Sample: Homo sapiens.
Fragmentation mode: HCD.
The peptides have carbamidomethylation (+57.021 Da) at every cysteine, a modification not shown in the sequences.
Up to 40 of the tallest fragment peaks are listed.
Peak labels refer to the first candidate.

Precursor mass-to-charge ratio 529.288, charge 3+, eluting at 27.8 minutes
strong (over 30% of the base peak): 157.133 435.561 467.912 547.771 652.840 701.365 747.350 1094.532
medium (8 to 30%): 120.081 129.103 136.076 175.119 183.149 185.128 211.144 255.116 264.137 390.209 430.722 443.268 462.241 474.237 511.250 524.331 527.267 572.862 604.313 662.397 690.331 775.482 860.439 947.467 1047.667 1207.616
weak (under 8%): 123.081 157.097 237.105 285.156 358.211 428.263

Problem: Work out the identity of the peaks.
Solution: F immonium at 120.08 | Y immonium at 136.08 | a2+ at 157.13 | y1+ at 175.12 | int(LP-CO) at 183.15 | b2+ at 185.13 | int(LP) at 211.14 | y4++ at 264.14 | int(PLF) at 358.21 | y3+ at 390.21 | y7++ at 430.72 | y11+++ at 435.56 | y12+++ at 467.91 | y8++ at 474.24 | y4+ at 527.27 | y9++ at 547.77 | y10++ at 604.31 | y11++ at 652.84 | y5+ at 690.33 | y12++ at 701.37 | y6+ at 747.35 | y7+ at 860.44 | y8+ at 947.47 | y9+ at 1094.53 | y10+ at 1207.62

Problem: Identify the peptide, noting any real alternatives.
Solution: ALPPLFSLGYHQSR
Estimated probability: 99%